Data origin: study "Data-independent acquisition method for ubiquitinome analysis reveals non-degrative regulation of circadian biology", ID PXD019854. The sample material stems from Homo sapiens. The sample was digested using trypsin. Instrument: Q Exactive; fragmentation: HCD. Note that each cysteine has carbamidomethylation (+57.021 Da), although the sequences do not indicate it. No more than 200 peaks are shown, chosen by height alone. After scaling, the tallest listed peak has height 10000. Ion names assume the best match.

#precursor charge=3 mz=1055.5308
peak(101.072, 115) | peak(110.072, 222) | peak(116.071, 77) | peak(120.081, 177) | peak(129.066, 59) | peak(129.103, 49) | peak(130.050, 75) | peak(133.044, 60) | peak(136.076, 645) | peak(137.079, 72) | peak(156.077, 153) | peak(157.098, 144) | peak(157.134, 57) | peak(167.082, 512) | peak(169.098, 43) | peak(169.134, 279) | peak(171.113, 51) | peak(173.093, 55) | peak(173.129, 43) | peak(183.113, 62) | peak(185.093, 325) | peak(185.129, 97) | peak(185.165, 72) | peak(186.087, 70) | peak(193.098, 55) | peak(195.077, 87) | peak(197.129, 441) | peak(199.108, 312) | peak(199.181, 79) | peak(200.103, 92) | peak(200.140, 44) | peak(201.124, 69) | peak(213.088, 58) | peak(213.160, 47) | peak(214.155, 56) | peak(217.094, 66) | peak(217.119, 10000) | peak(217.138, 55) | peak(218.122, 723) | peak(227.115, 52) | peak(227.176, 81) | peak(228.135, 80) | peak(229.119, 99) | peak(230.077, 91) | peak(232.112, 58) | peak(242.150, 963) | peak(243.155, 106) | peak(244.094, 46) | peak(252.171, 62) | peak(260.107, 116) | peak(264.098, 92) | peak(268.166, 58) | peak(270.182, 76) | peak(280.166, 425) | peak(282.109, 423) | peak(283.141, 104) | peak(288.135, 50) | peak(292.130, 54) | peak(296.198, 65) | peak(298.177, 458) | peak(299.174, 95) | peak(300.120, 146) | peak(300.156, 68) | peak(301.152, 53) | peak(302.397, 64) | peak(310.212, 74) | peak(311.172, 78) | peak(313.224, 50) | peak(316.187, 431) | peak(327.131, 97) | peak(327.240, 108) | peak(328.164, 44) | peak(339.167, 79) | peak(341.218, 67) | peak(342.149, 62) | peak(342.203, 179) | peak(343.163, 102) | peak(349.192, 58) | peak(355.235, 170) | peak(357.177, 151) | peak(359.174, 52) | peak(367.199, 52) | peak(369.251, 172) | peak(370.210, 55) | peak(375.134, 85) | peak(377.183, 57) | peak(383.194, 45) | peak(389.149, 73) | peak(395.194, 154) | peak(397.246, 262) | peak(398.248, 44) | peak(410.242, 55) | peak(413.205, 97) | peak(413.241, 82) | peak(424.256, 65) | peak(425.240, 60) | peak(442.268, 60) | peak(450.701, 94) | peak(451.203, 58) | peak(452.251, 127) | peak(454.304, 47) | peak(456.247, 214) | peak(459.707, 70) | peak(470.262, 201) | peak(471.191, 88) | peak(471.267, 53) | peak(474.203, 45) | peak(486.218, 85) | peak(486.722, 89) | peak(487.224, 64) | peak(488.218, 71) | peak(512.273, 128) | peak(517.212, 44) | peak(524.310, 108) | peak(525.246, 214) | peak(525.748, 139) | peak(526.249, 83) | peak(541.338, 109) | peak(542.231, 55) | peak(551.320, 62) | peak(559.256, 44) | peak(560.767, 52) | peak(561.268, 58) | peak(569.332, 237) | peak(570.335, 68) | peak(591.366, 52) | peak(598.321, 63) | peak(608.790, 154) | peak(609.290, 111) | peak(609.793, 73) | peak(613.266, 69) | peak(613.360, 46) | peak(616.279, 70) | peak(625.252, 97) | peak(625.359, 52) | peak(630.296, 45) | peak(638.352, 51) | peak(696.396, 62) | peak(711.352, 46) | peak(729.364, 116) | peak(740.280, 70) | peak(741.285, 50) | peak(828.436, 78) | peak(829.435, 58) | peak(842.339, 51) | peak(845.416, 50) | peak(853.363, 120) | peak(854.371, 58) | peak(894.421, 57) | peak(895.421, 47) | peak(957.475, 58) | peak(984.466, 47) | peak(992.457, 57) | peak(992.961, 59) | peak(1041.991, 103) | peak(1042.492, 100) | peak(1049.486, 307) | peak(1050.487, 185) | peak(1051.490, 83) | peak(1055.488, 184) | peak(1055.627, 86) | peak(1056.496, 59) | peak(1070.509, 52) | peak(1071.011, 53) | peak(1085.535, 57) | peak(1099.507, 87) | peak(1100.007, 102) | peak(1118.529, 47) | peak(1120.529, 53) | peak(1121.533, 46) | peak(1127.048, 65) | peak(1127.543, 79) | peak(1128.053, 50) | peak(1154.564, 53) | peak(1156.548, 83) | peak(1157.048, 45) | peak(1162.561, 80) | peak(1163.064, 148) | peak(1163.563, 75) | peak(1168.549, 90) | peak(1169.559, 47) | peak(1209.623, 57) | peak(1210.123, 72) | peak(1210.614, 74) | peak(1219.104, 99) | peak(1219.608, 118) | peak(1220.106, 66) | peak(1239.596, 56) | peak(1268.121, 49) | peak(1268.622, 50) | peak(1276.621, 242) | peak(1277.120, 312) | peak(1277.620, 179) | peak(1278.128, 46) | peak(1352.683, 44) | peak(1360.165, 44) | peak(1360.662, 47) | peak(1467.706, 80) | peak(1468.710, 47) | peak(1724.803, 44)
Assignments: a2 (101.072), immonium H (110.072), b2 (129.066), VG-CO internal (129.103), immonium C(cam) (133.044), VG internal (157.098), AL-CO internal (157.134), PS-H2O internal (167.082), VP-CO internal (169.134), SL-CO internal (173.129), SL-H2O internal (183.113), PS internal (185.093), AL internal (185.129), LV-CO internal (185.165), QG internal (186.087), VP internal (197.129), y2-H2O (199.108), LL-CO internal (199.181), SL internal (201.124), DP internal (213.088), LV internal (213.160), a3 (214.155), y2 (217.119), y2 M+1 (218.122), LL internal (227.176), LD internal (229.119), VC-CO internal (232.112), b3 (242.150), b3 M+1 (243.155), VC internal (260.107), DPS-H2O internal (282.109), y3-H2O (298.177), GQL internal (299.174), DPS internal (300.120), ALD internal (300.156), LVP internal (310.212), y3 (316.187), a4 (327.240), VEQ-H2O internal (339.167), LLD internal (342.203), b4 (355.235), VEQ internal (357.177), VCV internal (359.174), GQLA internal (370.210), DVC internal (375.134), CVE internal (389.149), PSLV internal (397.246), PSLV internal M+1 (398.248), LDPS internal (413.205), ALLD internal (413.241), a5 (442.268), b5-H2O (452.251), b5 (470.262), b5 M+1 (471.267), DVCV internal (474.203), LDVC internal (488.218), CVEQ internal (517.212), a6 (541.338), b6-H2O (551.320), b6 (569.332), b6 M+1 (570.335), y6 (613.360), b7-H2O (711.352), b7 (729.364), b8 (828.436), b8 M+1 (829.435), b9 (957.475), b19++ (1070.509), b19++ M+1 (1071.011), b10 (1085.535), b20-NH3++ (1118.529), b20++ (1127.048), b20++ M+1 (1127.543), b20++ M+2 (1128.053), b21++ (1162.561), b21++ M+1 (1163.064), b21++ M+2 (1163.563), b22++ (1219.104), b22++ M+1 (1219.608), b22++ M+2 (1220.106), b23++ (1276.621), b23++ M+1 (1277.120), b23++ M+2 (1277.620), b23++ M+3 (1278.128)
Leading candidate: GALLDVCVEQGK(+114.04)SCHSVGQLALDPSLVPT 90%
Mods: a diglycine remnant of ubiquitin on K12 | Molecular formula: C134H222N38O46S2 | Precursor mass error: +2.0 ppm | Matched intensity: 69% | Bond coverage: 16 of 28 | From protein: DNA damage-inducible transcript 4 protein (DDIT4, Q9NX09) | Position in protein: 144-172 | Precursor neutral mass: 3163.571 Da | Peptide ends: one end was not made by the enzyme | Residues whose order the peaks leave open: G1-A2, G11-Q19, P24-L26, P28-T29